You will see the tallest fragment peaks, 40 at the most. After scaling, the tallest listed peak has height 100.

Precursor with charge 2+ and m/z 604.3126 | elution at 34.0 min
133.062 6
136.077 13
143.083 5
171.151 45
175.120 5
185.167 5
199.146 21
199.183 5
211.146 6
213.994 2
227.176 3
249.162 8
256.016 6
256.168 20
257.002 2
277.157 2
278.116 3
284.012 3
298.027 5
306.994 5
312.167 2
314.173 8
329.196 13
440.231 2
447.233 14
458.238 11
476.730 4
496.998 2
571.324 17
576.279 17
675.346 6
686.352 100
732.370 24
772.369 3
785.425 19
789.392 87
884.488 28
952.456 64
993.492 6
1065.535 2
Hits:
1. AAIYGGVEGGGTR | 99%
Mods: none | Molecular formula: C51H82N16O18 | Explained intensity: 46% | Protein's organism: Homo sapiens | Residues whose order the peaks leave open: G9-T12
Peak identities:
* 136.08 = imm. Y
* 143.08 = b2
* 175.12 = y1
* 249.16 = int IY-CO
* 256.17 = b3
* 277.16 = int IY
* 278.12 = int YGG
* 447.23 = y5
* 476.73 = y10++
* 576.28 = y6
* 675.35 = y7
* 732.37 = y8
* 772.37 = y9-NH3
* 789.39 = y9
* 952.46 = y10
* 1065.54 = y11

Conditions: The sample is from Homo sapiens. Protease used: trypsin. How were the ions fragmented? By HCD.